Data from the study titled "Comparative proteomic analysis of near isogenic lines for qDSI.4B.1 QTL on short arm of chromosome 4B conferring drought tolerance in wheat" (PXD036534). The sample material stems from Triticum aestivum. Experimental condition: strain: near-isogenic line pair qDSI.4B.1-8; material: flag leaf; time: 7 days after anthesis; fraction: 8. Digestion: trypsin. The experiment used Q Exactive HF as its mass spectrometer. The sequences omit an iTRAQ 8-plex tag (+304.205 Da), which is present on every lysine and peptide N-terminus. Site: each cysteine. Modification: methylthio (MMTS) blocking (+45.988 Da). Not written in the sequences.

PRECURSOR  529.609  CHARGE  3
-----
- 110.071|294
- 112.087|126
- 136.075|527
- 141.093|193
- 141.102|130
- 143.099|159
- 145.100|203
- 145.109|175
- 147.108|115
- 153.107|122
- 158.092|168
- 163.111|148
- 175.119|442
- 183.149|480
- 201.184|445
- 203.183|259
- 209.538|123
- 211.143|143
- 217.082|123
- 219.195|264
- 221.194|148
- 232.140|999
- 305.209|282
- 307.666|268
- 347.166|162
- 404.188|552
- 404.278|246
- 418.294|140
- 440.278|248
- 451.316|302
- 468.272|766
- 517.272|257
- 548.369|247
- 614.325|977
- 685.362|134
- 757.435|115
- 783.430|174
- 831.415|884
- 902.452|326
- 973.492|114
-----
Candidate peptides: {"YFTDAAPIGN(deam)GR": "near certain, 99%"}
Mods: deamidation on N10
Formula: C64[13C]7H107N18[15N]O22
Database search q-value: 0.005
Order taken from the database: F2-D4
Marked peaks:
y2	232.140
y6	614.325
b4	831.415
b1	468.272
y4	404.188
Imm-Y	136.075
PI-CO internal	183.149
y1	175.119
b5	902.452
y6^2	307.666
y5	517.272
a1	440.278
y1-NH3	158.092
y3	347.166
PI internal	211.143
y7	685.362
Imm-R-NH3	112.087
TD internal	217.082
b6	973.492